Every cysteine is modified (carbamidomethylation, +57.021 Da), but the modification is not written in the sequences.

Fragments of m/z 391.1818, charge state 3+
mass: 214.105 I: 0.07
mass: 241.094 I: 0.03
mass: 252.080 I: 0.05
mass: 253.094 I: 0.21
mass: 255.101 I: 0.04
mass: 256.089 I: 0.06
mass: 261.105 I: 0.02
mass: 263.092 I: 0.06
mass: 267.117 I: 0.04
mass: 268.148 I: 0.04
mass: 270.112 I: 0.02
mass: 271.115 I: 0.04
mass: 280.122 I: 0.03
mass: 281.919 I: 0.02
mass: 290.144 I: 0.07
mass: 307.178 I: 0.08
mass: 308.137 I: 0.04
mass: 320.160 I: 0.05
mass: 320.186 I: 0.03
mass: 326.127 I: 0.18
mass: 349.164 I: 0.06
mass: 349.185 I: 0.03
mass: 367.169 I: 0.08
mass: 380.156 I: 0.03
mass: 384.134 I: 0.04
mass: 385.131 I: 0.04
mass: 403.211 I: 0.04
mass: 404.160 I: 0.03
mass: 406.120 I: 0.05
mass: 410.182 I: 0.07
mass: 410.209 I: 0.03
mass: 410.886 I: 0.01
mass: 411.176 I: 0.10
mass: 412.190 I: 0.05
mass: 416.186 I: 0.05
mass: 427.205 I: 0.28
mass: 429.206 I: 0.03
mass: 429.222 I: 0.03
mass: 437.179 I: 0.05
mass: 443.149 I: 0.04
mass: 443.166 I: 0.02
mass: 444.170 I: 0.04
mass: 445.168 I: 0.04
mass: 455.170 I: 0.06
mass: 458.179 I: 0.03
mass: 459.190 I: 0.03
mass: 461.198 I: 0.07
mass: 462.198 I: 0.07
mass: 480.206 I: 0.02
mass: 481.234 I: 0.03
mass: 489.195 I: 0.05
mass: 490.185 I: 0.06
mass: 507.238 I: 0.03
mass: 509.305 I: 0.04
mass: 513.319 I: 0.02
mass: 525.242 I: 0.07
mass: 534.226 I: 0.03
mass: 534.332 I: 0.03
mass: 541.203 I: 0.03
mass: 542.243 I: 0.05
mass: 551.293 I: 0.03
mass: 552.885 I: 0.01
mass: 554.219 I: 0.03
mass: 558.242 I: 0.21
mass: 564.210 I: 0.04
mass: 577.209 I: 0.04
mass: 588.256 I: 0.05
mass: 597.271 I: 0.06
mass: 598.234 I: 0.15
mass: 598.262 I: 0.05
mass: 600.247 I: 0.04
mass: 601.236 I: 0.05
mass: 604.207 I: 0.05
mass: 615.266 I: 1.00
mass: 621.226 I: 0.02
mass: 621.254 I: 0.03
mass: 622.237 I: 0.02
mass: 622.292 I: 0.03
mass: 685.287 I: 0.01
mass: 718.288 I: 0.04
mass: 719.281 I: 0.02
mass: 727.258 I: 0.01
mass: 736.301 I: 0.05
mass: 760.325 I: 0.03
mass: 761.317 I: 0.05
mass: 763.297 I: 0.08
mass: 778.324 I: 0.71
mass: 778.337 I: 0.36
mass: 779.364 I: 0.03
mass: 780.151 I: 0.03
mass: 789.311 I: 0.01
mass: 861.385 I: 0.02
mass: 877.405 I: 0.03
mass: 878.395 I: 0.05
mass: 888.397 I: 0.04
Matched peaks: {"290.144": "y2 +DR", "427.205": "y3 +H", "214.105": "y3(2+)", "558.242": "y4 +M", "615.266": "y5 +G", "308.137": "y5(2+)", "778.324": "y6 +Y", "877.405": "y7 +V", "410.182": "y3-17", "271.115": "y4-17(2+)", "598.234": "y5-17", "760.325": "y6-18", "253.094": "int. HD", "320.160": "int. VYG", "326.127": "int. GMH", "384.134": "int. MHD", "410.209": "int. FVY"}
Likeliest peptide: FFVYGMHDR 99%
Modifications: none | Theoretical neutral mass: 1170.5280 Da | Precursor error: -3.8 ppm | Bond coverage: 6 of 8 | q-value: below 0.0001 | From protein: Ribosomal protein L11 methyltransferase (prmA, Q9A838) | Position in protein: 100-108 | Precursor neutral mass: 1170.524 Da | Stretches of unproven order: D8-R9

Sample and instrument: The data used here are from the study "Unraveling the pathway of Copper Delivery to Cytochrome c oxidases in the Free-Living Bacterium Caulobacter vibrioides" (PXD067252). Source species: Caulobacter vibrioides NA1000. Recorded for this sample: strain: NA1000; material: whole cells. Enzyme used for proteolysis: trypsin. Instrument: timsTOF Pro.